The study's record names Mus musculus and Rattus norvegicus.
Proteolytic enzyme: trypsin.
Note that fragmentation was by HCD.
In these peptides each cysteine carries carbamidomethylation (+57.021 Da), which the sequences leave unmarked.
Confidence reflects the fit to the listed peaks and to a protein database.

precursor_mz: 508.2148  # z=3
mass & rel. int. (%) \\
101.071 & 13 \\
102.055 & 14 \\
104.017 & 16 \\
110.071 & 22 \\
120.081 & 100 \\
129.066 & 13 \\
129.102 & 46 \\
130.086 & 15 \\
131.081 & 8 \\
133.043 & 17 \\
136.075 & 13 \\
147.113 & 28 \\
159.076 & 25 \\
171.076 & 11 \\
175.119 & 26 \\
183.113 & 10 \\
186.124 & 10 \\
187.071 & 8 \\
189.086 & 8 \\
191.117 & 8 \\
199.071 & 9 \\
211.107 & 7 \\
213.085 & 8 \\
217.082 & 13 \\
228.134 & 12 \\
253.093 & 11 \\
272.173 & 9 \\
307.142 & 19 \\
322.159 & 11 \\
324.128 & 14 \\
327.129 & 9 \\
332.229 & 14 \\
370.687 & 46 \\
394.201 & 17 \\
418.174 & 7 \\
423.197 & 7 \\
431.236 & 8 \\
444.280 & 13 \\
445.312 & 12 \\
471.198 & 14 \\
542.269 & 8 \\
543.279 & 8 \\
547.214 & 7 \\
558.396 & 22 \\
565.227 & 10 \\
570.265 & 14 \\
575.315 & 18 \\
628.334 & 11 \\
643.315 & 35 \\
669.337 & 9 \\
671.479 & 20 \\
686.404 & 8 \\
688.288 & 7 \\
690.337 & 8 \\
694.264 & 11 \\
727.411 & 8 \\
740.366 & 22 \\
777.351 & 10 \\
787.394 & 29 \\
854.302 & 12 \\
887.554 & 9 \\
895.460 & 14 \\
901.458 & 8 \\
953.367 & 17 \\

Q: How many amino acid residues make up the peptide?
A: Residues: 12.

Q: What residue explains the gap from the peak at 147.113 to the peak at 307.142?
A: That is a gap of 160.029, so it matches cysteine (C) with carbamidomethylation (residue mass 160.031).

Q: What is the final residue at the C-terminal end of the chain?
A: Residue: lysine (K).

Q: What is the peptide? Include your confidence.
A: FADHVVCEEECK 99%

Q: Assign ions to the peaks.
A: imm. E (102.055), imm. H (110.071), imm. F (120.081), y1-H2O (129.102), y1-NH3 (130.086), imm. C(cam) (133.043), y1 (147.113), a2 (191.117), y2 (307.142), int. ADH (324.128), y3-H2O (418.174), int. ADHV (423.197), b4 (471.198), a5 (542.269), y4-H2O (547.214), y4 (565.227), b5 (570.265), b6 (669.337), y11^2 (688.288), y5 (694.264), y6 (854.302), y7 (953.367)

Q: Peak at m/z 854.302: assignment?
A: You are looking at y6 at m/z 854.302, which corresponds to the last 6 residues (CEEECK), charge 1+.

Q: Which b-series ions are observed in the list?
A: b4, b5 and b6.